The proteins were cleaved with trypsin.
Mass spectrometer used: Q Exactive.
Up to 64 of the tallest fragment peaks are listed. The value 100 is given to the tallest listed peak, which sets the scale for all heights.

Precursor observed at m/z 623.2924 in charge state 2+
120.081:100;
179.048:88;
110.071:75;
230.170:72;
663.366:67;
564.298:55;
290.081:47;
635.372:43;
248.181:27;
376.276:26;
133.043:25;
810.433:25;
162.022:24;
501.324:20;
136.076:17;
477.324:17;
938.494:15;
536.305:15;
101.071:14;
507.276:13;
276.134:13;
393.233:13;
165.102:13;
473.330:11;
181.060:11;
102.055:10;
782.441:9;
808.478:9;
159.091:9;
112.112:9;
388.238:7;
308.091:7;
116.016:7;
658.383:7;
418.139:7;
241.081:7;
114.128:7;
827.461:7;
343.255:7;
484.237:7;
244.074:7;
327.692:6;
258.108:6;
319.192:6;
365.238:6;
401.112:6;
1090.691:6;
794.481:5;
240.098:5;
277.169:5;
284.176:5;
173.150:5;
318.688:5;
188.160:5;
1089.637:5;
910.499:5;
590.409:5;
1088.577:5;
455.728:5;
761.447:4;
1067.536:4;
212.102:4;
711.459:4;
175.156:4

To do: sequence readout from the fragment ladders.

A precursor at m/z 623.2924 with charge 2+ means a neutral mass of 1244.570 Da.

From a start of one proton (1.007), the b ions read from the N-terminal end:
b1 393.233: +392.226 = Y with the terminal +229.16
b2 507.276: +114.043 = N
b3 564.298: +57.022 = G
b4 663.366: +99.068 = V
b5 810.433: +147.067 = F
b6 938.494: +128.061 = Q
b7 1067.536: +129.042 = E
Gap from the last b ion to MH+ - H2O: 160.03 = C(+57.02)

The match is [TMT6plex]-YNGVFQEC[Carbamidomethyl] (calculated mass 1244.570 Da).

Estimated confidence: 99%
Fragment matches: [(101.071, "imm. Q"), (102.055, "imm. E"), (120.081, "imm. F"), (133.043, "imm. C(cam)"), (136.076, "imm. Y"), (179.048, "y_1"), (230.170, "intact tag"), (240.098, "internal QE-H2O"), (258.108, "internal QE"), (276.134, "internal FQ"), (290.081, "y_2-H2O"), (308.091, "y_2"), (365.238, "a_1"), (393.233, "b_1"), (418.139, "y_3-H2O"), (507.276, "b_2"), (536.305, "a_3"), (564.298, "b_3"), (635.372, "a_4"), (663.366, "b_4"), (782.441, "a_5"), (810.433, "b_5"), (910.499, "a_6"), (938.494, "b_6"), (1067.536, "b_7")]